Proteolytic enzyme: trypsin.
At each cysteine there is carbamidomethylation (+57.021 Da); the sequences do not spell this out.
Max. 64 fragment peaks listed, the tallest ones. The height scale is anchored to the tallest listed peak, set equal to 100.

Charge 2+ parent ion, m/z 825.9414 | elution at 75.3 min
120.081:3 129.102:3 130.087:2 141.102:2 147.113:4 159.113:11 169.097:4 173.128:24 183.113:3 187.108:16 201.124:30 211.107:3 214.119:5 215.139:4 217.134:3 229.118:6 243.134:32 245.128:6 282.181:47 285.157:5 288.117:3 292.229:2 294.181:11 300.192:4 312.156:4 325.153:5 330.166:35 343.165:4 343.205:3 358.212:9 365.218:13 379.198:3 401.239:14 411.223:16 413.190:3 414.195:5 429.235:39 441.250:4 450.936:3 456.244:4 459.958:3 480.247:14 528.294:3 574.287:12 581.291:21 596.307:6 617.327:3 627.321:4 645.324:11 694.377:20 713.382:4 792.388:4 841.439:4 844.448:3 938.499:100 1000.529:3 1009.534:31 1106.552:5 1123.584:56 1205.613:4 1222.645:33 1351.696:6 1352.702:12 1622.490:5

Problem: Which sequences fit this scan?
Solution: VSLEVNAPFLTDAFK (almost certain)

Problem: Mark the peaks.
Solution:
imm F	120.081
y1-H2O+	129.102
y1-NH3+	130.087
y1+	147.113
a2+	159.113
b2-H2O+	169.097
internal SL-CO	173.128
internal SL-H2O	183.113
b2+	187.108
internal SL	201.124
internal EV-H2O	211.107
internal VN	214.119
internal LT	215.139
internal PF-CO	217.134
internal EV	229.118
internal LE	243.134
internal PF	245.128
b3-H2O+	282.181
internal VNA	285.157
internal TDA	288.117
y2+	294.181
b3+	300.192
internal SLE-H2O	312.156
internal SLE	330.166
internal PFL	358.212
y3+	365.218
a4+	401.239
b4-H2O+	411.223
internal EVNA	414.195
b4+	429.235
internal LEVN	456.244
y4+	480.247
internal PFLTD	574.287
y5+	581.291
internal PFLTDA	645.324
y6+	694.377
b7+	713.382
y7+	841.439
y8+	938.499
y9+	1009.534
y10-NH3+	1106.552
y10+	1123.584
y11-NH3+	1205.613
y11+	1222.645
y12+	1351.696

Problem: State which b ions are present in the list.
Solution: b2, b3, b4 and b7.

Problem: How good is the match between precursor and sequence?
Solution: Compared with the calculated m/z (825.9405), the error amounts to +1.1 ppm.

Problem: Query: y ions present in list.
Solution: y1, y2, y3, y4, y5, y6, y7, y8, y9, y10, y11 and y12.